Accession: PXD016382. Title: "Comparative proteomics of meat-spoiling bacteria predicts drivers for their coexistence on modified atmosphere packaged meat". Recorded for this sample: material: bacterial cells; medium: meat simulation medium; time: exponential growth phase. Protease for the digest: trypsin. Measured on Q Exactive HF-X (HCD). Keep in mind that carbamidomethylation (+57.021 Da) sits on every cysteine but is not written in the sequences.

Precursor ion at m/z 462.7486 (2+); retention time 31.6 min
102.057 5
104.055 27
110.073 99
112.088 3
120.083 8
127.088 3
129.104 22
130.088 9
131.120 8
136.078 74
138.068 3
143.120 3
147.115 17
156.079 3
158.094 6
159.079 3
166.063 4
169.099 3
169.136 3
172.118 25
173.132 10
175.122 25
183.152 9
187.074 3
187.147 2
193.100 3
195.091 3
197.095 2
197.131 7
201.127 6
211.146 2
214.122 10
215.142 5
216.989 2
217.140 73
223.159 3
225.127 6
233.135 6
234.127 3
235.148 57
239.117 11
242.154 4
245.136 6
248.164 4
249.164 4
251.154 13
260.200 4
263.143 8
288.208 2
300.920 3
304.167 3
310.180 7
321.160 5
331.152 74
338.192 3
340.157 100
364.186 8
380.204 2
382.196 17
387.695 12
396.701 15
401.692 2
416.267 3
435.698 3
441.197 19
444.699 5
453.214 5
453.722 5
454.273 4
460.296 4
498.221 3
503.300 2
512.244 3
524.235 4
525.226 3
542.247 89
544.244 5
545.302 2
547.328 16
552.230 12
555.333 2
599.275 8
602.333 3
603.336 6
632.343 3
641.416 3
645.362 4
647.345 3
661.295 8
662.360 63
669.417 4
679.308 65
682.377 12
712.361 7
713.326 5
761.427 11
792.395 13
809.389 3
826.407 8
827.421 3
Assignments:
175.122: y1
460.296: y4
547.328: y5
662.360: y6
761.427: y7
263.143: b2
158.094: y1-NH3
235.148: a2
112.088: immonium R-NH3
136.078: immonium Y
Assignment: YVDSTLAR (0.99)
Modified residues: none | Formula: C40H65N11O14 | Precursor mass error: +12.3 ppm | Backbone bonds with an ion: 5 of 7 | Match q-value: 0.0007 | Observed mass: 923.483 Da | Residues the ladder does not order: T5-A7